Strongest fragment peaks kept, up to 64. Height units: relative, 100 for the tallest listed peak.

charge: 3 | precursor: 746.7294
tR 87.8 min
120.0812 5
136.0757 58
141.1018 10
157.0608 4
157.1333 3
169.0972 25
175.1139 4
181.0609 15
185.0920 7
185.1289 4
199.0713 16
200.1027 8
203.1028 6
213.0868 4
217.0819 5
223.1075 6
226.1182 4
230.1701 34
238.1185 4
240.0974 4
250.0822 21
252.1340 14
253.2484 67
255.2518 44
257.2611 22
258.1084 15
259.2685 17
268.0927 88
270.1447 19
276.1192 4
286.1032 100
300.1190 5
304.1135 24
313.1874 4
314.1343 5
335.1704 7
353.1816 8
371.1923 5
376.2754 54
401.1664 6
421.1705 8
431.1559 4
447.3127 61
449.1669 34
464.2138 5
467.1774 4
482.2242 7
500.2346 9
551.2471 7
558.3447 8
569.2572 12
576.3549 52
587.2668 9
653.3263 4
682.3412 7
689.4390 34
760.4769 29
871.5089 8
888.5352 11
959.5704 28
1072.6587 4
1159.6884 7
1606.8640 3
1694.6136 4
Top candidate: [Acetyl]-SSSYLPATTESIAQALEAK[TMT6plex] (prob. 0.99)
Modifications: acetylation on the N-terminus and a TMT 6/10/11-plex tag on K19
Monoisotopic mass: 2237.1630 Da
Explained intensity: 62%
Backbone bonds with an ion: 12 of 18
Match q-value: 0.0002
Precursor neutral mass: 2237.166 Da
Residues whose order the peaks leave open: S1-S2, L5-E10
Marked peaks: 136.0757: imm. Y | 141.1018: internal PA-CO | 157.1333: internal IA-CO | 169.0972: internal PA | 185.0920: internal TT-H2O | 185.1289: internal IA | 199.0713: b2-H2O | 200.1027: internal AQ | 203.1028: internal TT | 217.0819: b2 | 230.1701: whole tag | 252.1340: internal PAT-H2O | 270.1447: internal PAT | 276.1192: a3 | 286.1032: b3-H2O | 304.1135: b3 | 313.1874: internal IAQ | 371.1923: internal PATT | 376.2754: y1 | 447.3127: y2 | 449.1669: b4-H2O | 467.1774: b4 | 500.2346: internal PATTE | 558.3447: y3-H2O | 576.3549: y3 | 587.2668: internal PATTES | 689.4390: y4 | 760.4769: y5 | 871.5089: y6-NH3 | 888.5352: y6 | 959.5704: y7 | 1072.6587: y8 | 1159.6884: y9

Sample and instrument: The sample was taken from Lathyrus oleraceus subsp. oleraceus. Sample conditions: material: seed protein isolate. Protease: trypsin. The peptides were measured on Q Exactive.